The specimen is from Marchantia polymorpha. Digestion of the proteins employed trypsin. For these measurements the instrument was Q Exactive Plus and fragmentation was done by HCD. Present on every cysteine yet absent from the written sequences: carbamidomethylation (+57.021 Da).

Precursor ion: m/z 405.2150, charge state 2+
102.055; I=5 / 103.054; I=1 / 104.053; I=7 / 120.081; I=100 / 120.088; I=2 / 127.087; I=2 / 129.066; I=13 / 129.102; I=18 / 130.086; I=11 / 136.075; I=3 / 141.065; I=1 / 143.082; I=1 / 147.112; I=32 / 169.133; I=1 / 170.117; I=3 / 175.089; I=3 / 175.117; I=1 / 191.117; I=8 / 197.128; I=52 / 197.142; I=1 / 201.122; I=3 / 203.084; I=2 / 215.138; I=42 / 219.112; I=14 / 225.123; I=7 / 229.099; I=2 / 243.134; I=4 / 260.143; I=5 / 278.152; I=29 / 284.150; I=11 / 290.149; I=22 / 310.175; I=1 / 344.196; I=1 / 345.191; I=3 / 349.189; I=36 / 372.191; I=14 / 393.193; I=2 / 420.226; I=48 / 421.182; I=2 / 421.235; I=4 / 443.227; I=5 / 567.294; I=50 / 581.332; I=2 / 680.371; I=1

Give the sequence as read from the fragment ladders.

The precursor's neutral mass is 808.415 Da, given m/z 405.2150 and charge 2+.

y series, C-terminal end first, starting from the mass of water plus a proton (19.018):
y1 147.112: +128.094 = K
y2 278.152: +131.040 = M
y3 349.189: +71.037 = A
y4 420.226: +71.037 = A
y5 567.294: +147.068 = F
y6 680.371: +113.077 = L/I
Last y -> MH+ (whole peptide): 129.05 = E

The assignment is EIFAAMK, and calculation gives its mass as 808.415 Da. These steps cannot tell L from I.

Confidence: high
Peaks accounted for: {"147.11": "y_1 +K", "278.15": "y_2 +M", "349.19": "y_3 +A", "420.23": "y_4 +A", "567.29": "y_5 +F", "284.15": "y_5++", "680.37": "y_6 +I", "243.13": "b_2 +EI", "129.10": "y_1-H2O", "130.09": "y_1-NH3", "260.14": "y_2-H2O", "225.12": "b_2-H2O", "372.19": "b_3-H2O", "443.23": "b_4-H2O", "102.06": "a_1", "215.14": "a_2", "143.08": "internal-AA", "175.09": "internal-AM-CO", "191.12": "internal-FA-CO", "203.08": "internal-AM", "219.11": "internal-FA", "290.15": "internal-FAA", "104.05": "imm(M)", "120.08": "imm(F)"}